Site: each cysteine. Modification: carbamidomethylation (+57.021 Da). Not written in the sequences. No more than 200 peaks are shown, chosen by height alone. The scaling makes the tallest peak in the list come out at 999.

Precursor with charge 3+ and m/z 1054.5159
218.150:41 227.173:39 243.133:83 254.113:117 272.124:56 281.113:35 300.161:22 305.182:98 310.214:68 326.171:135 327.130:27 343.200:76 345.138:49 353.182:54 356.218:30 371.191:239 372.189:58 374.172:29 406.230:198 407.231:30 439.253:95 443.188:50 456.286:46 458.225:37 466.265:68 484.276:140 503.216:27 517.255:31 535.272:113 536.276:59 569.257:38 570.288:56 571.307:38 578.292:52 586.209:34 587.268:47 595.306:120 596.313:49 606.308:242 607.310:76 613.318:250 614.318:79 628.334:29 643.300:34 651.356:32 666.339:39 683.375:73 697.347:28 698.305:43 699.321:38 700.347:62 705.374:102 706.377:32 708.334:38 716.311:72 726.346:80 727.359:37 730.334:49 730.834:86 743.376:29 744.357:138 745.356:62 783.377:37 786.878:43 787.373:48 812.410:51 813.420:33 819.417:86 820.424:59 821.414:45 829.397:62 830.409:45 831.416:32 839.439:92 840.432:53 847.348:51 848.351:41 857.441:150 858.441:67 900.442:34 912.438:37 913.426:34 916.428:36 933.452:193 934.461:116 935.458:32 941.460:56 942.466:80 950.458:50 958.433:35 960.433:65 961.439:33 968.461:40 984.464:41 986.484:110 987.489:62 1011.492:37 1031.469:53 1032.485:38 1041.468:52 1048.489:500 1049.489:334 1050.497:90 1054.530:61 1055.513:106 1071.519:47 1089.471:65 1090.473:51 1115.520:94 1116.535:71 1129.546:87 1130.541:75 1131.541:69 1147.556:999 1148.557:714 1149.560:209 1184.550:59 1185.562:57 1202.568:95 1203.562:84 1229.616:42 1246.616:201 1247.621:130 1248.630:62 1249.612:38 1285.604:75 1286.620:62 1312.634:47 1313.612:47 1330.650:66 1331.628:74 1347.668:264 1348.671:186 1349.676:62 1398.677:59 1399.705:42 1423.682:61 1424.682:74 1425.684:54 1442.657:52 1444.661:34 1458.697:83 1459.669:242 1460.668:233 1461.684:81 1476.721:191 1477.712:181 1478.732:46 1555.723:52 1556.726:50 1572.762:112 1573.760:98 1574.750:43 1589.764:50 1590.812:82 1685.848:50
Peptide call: SSPVLEMLEESQELLETVVDNNVAETSAK
Reliability: confident
Intensity explained: 76%
Cleavages seen: 24 of 28
Measured neutral mass: 3160.526 Da
Marked peaks:
1147.556  y11+
1148.557  y11+ iso1
1048.489  y10+
1049.489  y10+ iso1
1347.668  y13+
613.318  b6+
606.308  y6+
1459.669  b13+
371.191  b4+
1460.668  b13+ iso1
1149.560  y11+ iso2
1246.616  y12+
406.230  y4+
933.452  y9+
1476.721  y14+
1348.671  y13+ iso1
1477.712  y14+ iso1
857.441  b8+
484.276  b5+
744.357  b7+
1247.621  y12+ iso1
595.306  b6-H2O+
254.113  b3-H2O+
934.461  y9+ iso1
535.272  y5+
1572.762  b14+
986.484  b9+
705.374  y7+
1573.760  b14+ iso1
305.182  y3+
439.253  internal PVLE
1202.568  b11+
1115.520  b10+
839.439  b8-H2O+
1050.497  y10+ iso2
1129.546  y11-H2O+
730.834  y14-NH3++ iso1
819.417  y8+
1203.562  b11+ iso1
243.133  internal LE
1458.697  y14-H2O+
1461.684  b13+ iso2
726.346  b7-H2O+
614.318  b6+ iso1
343.200  a4+
607.310  y6+ iso1
1130.541  y11-H2O+ iso1
683.375  internal PVLEML
1131.541  y11-H2O+ iso2
466.265  b5-H2O+
310.214  internal PVL
858.441  b8+ iso1
1330.650  y13-NH3+
987.489  b9+ iso1
1248.630  y12+ iso2
1349.676  y13+ iso2
745.356  b7+ iso1
536.276  y5+ iso1
820.424  y8+ iso1
1184.550  b11-H2O+
1185.562  b11-H2O+ iso1
272.124  b3+
353.182  b4-H2O+
1031.469  y10-NH3+
1555.723  b14-NH3+
1442.657  b13-NH3+
1556.726  b14-NH3+ iso1
1685.848  b15+
443.188  internal VDNN
345.138  internal ESQ
730.334  y14-NH3++
596.313  b6-H2O+ iso1
787.373  y15-NH3++ iso1
1313.612  b12-NH3+
786.878  y15-NH3++
1574.750  b14+ iso2
1229.616  y12-NH3+
218.150  y2+
968.461  b9-H2O+
227.173  internal LL
458.225  y9-H2O++
916.428  y9-NH3+
935.458  y9+ iso2
706.377  y7+ iso1
517.255  y5-H2O+
407.231  y4+ iso1
356.218  internal ELL
374.172  internal LEM
503.216  internal EMLE
327.130  internal ESQ-H2O

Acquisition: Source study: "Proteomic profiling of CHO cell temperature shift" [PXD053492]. The biological source of the sample is Cricetulus griseus. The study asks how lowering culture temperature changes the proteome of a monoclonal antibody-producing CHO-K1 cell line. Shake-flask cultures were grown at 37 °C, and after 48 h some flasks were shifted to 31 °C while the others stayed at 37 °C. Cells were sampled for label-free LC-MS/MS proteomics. The sample: strain: CHO-K1 (monoclonal antibody producing); material: cells; medium: SFM-II; treatment: 37 °C (no shift). Proteins were digested with trypsin. These are HCD spectra acquired on Orbitrap Eclipse.